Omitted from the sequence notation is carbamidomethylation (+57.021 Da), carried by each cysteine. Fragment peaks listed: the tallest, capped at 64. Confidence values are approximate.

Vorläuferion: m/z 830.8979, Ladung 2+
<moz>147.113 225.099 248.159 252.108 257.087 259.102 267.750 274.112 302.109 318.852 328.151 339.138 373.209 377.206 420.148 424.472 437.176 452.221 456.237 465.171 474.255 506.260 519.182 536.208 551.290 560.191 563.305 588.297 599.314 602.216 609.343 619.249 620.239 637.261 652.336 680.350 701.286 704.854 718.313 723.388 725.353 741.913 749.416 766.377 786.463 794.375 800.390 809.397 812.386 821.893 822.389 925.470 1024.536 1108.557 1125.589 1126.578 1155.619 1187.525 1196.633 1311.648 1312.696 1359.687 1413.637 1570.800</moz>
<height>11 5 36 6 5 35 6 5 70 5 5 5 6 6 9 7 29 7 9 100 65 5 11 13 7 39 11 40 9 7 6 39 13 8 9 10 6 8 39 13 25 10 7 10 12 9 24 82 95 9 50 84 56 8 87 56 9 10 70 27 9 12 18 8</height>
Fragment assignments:
y1	147.113
SH internal	225.099
y2	248.159
HN internal	252.108
a3	274.112
b3	302.109
PET internal	328.151
SHN internal	339.138
y3	377.206
a4	437.176
ISHN internal	452.221
y4-H2O	456.237
b4	465.171
y4	474.255
b5-NH3	519.182
b5	536.208
y10++	563.305
y5	588.297
b6-H2O	619.249
b6	637.261
y12++	680.350
b7-H2O	718.313
y6	725.353
y7-H2O	794.375
y7	812.386
precursor-H2O++	821.893
precursor-NH3++	822.389
y8	925.470
y9	1024.536
y10-NH3	1108.557
y10	1125.589
b11	1187.525
y11	1196.633
y12	1359.687
b13	1413.637
Possible sequences:
1. [+43.0058]-SGNYATVISHNPETK [0.99]
Modifications: carbamylation on the N-terminus | Chemical formula: C70H109N21O26 | Monoisotopic mass: 1659.7853 Da | Error: -2.4 ppm | Explained intensity: 70% | Bonds covered: 12 of 14 | Residues whose order the peaks leave open: S1-N3

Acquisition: Organism of origin: Homo sapiens. Fragmentation technique: HCD.